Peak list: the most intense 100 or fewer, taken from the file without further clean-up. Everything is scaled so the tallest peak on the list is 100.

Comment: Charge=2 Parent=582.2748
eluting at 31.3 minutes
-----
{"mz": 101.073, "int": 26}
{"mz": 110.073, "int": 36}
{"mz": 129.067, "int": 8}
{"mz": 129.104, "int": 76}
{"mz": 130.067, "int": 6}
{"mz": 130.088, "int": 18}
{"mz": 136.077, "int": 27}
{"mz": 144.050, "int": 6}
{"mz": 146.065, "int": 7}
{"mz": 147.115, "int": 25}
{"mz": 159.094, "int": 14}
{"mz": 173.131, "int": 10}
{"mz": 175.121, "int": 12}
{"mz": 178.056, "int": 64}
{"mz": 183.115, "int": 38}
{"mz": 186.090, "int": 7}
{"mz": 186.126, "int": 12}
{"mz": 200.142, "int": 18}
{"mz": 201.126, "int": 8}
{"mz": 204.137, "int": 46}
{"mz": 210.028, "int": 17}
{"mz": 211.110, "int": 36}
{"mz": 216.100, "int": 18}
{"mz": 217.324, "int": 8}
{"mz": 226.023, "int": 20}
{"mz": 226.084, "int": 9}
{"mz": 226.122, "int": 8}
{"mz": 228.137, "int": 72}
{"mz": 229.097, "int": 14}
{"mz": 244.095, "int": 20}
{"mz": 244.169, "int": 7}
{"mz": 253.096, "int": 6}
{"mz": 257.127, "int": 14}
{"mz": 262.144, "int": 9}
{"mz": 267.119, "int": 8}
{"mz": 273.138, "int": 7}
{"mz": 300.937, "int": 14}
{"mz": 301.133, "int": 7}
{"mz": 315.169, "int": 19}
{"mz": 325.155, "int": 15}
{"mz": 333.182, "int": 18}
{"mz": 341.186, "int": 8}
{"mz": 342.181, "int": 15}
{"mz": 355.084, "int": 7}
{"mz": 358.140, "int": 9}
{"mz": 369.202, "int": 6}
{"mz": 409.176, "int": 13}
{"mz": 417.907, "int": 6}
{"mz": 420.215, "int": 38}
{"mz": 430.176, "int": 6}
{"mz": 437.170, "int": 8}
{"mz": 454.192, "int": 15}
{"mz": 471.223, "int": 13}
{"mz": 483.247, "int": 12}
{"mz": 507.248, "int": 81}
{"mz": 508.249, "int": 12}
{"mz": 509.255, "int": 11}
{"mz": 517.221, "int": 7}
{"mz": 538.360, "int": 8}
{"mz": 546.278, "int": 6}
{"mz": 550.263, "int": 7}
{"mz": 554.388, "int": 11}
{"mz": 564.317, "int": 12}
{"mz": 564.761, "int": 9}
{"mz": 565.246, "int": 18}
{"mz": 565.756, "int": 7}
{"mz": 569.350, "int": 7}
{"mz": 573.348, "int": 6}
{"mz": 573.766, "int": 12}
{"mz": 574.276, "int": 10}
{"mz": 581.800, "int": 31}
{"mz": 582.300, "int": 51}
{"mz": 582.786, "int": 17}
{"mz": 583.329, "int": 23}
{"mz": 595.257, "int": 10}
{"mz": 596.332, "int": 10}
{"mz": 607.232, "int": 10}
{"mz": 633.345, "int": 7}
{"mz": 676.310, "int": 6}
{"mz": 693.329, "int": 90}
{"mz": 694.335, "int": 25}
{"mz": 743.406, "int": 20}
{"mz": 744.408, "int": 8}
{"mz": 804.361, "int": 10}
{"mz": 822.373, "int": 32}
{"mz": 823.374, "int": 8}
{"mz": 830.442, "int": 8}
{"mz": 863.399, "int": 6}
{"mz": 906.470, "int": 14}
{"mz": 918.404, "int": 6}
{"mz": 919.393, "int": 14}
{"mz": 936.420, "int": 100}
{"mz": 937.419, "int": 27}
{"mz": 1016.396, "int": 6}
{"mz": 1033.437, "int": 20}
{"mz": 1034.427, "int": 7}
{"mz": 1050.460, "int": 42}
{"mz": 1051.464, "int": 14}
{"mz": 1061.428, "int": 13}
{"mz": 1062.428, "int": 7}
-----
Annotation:
936.42 → y(8)
693.33 → y(6)
507.25 → y(5)
129.10 → y(1)-18
228.14 → b(2)
204.14 → y(2)
1050.46 → y(9)
420.22 → y(4)
211.11 → b(2)-17
822.37 → y(7)
937.42 → y(8) isotope
694.34 → y(6) isotope
147.12 → y(1)
244.10 → NE internal
1033.44 → y(9)-17
315.17 → y(3)-18
200.14 → a(2)
333.18 → y(3)
130.09 → y(1)-17
216.10 → NE-28 internal
342.18 → b(3)
325.16 → b(3)-17
919.39 → y(8)-17
229.10 → NN internal
159.09 → W immonium
1051.46 → y(9) isotope
471.22 → b(4)
573.77 → p-17^2
186.13 → y(2)-18
508.25 → y(5) isotope
804.36 → y(7)-18
226.08 → NE-18 internal
358.14 → NNE internal
823.37 → y(7) isotope
517.22 → y(9)-17^2
918.40 → y(8)-18
430.18 → NEW internal
Hits:
#1 LNNEWSSEGK: 99%
PTMs: none | Formula: C49H74N14O19 | Calculated monoisotopic mass: 1162.5255 Da | Precursor error: +8.2 ppm | Share of listed intensity explained: 55% | Bond coverage: 9 of 9 | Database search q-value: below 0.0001 | Source protein: Cadmium-translocating P-type ATPase (cadA, A0ABS7V426) | Residues: 436-445 | Protein's organism: Leuconostoc gelidum | Precursor neutral mass: 1162.535 Da | Order taken from the database: none

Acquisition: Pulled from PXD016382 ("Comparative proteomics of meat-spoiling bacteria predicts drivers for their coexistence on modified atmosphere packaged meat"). Experimental condition: material: bacterial cells; medium: meat simulation medium; time: exponential growth phase. Protease for the digest: trypsin. Recorded with HCD fragmentation (instrument: Q Exactive HF-X).